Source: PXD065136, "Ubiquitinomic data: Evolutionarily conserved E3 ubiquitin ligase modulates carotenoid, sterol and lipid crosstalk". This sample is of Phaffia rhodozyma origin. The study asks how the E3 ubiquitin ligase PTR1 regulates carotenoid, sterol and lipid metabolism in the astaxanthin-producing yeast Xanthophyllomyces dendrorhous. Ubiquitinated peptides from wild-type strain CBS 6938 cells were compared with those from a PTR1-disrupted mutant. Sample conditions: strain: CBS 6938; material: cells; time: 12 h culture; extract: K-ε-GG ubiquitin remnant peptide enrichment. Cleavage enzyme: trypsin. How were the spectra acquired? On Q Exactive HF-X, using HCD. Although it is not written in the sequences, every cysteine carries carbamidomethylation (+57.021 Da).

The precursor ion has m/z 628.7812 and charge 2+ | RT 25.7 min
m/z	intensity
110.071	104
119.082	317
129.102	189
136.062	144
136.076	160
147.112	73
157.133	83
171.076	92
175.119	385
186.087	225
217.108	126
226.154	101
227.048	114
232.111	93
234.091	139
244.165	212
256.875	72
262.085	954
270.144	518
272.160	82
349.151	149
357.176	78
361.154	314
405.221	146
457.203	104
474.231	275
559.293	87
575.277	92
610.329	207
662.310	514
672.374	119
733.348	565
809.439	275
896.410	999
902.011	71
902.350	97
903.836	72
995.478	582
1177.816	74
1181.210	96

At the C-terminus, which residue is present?
The residue is arginine (R).

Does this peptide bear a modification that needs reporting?
None.

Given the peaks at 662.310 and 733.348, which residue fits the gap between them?
The separation is 71.038, consistent with alanine (A) at residue mass 71.037.

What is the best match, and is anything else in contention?
TCVYASTPSDR
Confidence in the match: 0.99

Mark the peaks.
ion	m/z
y(8)	896.41
b(2)	262.09
y(9)	995.48
y(7)	733.35
y(6)	662.31
y(1)	175.12
b(3)	361.15
y(4)	474.23
imm(Y)	136.08
a(2)	234.09
y(4)-NH3	457.20
y(5)	575.28
internal-ASTP	357.18

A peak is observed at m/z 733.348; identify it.
m/z 733.348 is due to y(7), that is, the last 7 residues (ASTPSDR), charge 1+.

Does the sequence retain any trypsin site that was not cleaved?
No missed cleavages.

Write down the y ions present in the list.
y1, y4, y5, y6, y7, y8 and y9.

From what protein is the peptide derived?
Zn(2)-C6 fungal-type DNA-binding domain (A0A0F7SY07), residues 85 to 95.